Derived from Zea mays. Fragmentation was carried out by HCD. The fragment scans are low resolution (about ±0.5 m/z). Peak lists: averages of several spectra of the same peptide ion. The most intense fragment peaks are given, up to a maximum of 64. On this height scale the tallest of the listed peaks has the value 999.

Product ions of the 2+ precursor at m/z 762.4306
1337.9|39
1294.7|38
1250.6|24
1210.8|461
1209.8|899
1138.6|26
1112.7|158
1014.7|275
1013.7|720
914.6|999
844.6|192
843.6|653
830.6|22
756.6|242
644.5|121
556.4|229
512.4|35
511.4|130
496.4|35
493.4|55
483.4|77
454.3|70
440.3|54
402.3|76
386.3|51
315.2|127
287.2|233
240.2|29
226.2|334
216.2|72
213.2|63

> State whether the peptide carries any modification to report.
The answer is no.

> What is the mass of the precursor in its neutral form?
Computed: 1522.847 Da. Method: (m/z − 1.00728) × 2.

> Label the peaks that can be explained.
a3 = 216.2; b3-H2O = 226.2; a4 = 287.2; b4 = 315.2; a6 = 483.4; b6-H2O = 493.4; b6 = 511.4; b6 13C = 512.4; y5 = 556.4; y7 = 756.6; y8 = 843.6; y8 13C = 844.6; y9 = 914.6; y10 = 1013.7; y10 13C = 1014.7; y11 = 1112.7; y12 = 1209.8; y12 13C = 1210.8; y14 = 1337.9

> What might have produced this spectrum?
VSGAPVVASISPNIGR
Match confidence: 0.99